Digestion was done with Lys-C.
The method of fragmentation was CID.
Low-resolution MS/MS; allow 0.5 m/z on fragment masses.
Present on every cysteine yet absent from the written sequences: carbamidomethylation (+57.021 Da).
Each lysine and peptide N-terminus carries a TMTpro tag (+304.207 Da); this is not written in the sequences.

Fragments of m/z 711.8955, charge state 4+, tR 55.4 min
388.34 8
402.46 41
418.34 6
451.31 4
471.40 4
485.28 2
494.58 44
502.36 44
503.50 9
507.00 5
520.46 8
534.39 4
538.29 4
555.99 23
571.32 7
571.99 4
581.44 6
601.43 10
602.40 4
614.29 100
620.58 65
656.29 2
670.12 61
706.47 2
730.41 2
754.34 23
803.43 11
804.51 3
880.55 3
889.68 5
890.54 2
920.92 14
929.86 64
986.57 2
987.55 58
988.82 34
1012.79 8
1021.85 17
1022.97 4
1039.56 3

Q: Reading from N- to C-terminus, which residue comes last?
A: Lysine, i.e. K.

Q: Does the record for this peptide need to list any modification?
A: Yes, this peptide carries phosphorylation on S3.

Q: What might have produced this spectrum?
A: LPS(ph)VEEAEVSKPSPPASK
Confidence: confident
Lower-ranked matches: none in contention

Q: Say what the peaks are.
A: 402.46 is y5^2+; 418.34 is b1; 451.31 is y1; 494.58 is y7^2+; 520.46 is b6^2+ or y2-H2O; 538.29 is y2; 555.99 is b7^2+; 670.12 is b9^2+; 706.47 is y4; 754.34 is y9^2+; 803.43 is y5; 804.51 is y5 M+1; 880.55 is b11-H3PO4^2+; 920.92 is b11-NH3^2+ or b11-H2O^2+; 929.86 is b11^2+; 987.55 is y7; 1021.85 is b13^2+; 1039.56 is b6

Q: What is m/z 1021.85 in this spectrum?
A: Peak at m/z 1021.85, assigned b13^2+: the first 13 residues (LPSVEEAEVSKPS), charge 2+.

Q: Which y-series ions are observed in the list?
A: y1, y2, y4, y5, y7 and y9.

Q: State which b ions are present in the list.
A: b1, b6, b7, b9, b11 and b13.